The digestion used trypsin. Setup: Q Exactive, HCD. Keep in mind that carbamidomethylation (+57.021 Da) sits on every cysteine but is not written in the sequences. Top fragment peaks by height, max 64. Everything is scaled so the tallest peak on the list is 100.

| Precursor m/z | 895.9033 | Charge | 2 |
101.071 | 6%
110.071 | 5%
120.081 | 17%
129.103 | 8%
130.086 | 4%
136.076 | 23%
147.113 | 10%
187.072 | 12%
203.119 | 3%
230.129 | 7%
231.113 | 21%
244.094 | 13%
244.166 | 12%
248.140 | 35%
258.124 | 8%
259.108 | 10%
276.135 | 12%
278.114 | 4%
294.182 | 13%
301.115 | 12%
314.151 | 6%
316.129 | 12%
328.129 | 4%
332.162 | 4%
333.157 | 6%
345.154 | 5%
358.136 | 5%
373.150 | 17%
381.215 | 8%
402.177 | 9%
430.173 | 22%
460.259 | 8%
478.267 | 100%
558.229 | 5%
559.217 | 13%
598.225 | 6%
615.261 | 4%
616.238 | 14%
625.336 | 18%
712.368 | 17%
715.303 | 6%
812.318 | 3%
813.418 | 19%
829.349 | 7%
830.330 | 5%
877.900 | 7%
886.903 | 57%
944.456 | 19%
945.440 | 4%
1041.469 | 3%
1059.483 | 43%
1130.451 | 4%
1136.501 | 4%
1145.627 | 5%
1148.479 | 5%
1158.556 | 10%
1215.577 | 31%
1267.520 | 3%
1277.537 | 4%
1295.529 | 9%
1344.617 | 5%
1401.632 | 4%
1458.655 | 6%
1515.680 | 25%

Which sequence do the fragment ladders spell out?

Given a precursor m/z of 895.9033 and a charge of 2+, the neutral mass equals 1789.792 Da.

y ladder, read from the C-terminal end, beginning with water plus a proton (19.018):
y1 147.113: +128.095 = K
y2 294.182: +147.069 = F
y3 381.215: +87.033 = S
y4 478.267: +97.052 = P
y5 625.336: +147.069 = F
y6 712.368: +87.032 = S
y7 813.418: +101.050 = T
y8 944.456: +131.038 = M
y9 1059.483: +115.027 = D
y10 1158.556: +99.073 = V
y11 1215.577: +57.021 = G
y12 1344.617: +129.040 = E
y13 1401.632: +57.015 = G
y14 1458.655: +57.023 = G
y15 1515.680: +57.025 = G
Mass difference, last y ion to MH+: 275.12 = maybe F + Q, or K + M(+15.99); order not shown

b series (read from the N-terminus; start 1.007, a proton):
b2 276.135: +275.128 = maybe F + Q, or K + M(+15.99); order not shown
b3 333.157: +57.022 = G

Together the steps give [gap 275.128]GGGEGVDMTSFPSFK, with each open stretch written as its mass.

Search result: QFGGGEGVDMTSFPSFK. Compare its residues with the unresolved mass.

QF weighs 275.127, for the gap of 275.128.
The whole peptide comes to 1789.798 Da, against 1789.792 measured.

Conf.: 99%
Ions assigned:
a1 101.07
imm. F 120.08
y1-18 129.10
y1-17 130.09
y1 147.11
internal GE 187.07
internal GGE 244.09
a2 248.14
b2-18 258.12
b2-17 259.11
b2 276.14
y2 294.18
internal GGGE 301.12
internal SFP-18 314.15
b3-17 316.13
internal SFP 332.16
b3 333.16
b4-17 373.15
y3 381.22
b5-17 430.17
y4-18 460.26
y4 478.27
b6-18 558.23
b6-17 559.22
b7-17 616.24
y5 625.34
y6 712.37
b8-17 715.30
y7 813.42
b9-18 829.35
b9-17 830.33
parent-18^2+ 886.90
y8 944.46
y9-18 1041.47
y9 1059.48
b12-18 1148.48
y10 1158.56
y11 1215.58
b13-18 1295.53
y12 1344.62
y13 1401.63
y14 1458.66
y15 1515.68